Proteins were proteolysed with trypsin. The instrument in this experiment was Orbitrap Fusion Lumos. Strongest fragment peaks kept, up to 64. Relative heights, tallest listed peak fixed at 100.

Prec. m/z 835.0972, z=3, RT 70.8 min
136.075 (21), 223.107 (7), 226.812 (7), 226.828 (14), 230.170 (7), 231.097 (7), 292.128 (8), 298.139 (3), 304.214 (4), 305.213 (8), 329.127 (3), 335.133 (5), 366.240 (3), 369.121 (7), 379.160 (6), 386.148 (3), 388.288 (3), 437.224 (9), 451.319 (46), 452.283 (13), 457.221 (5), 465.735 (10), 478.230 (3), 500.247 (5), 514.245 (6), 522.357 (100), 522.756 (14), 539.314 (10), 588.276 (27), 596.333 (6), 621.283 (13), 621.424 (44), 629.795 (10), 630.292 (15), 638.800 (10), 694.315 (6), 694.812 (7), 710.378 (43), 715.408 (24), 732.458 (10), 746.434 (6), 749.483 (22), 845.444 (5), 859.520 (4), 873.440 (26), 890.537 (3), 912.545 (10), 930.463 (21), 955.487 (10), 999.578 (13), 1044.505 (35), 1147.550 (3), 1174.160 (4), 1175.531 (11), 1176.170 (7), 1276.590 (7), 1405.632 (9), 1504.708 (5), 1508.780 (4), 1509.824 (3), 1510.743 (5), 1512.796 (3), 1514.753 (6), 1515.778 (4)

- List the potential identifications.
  {"(tmtpro)-FSGNYGNMTEVSYQVAK(tmtpro)": "99%"}

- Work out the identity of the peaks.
  Imm-Y (136.075); internal TE (231.097); internal YQ (292.128); whole tag (305.213); internal GNY (335.133); internal SYQ (379.160); y1 (451.319); b1 (452.283); internal VSYQ (478.230); y2 (522.357); b2 (539.314); b3 (596.333); y3 (621.424); b4 (710.378); y4-NH3 (732.458); y4 (749.483); a5 (845.444); b5 (873.440); y5 (912.545); b6 (930.463); y6 (999.578); b7 (1044.505); b9 (1276.590); b10 (1405.632); b11 (1504.708)

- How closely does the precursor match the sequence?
  The deviation from the calculated m/z of 835.0976 is -0.5 ppm.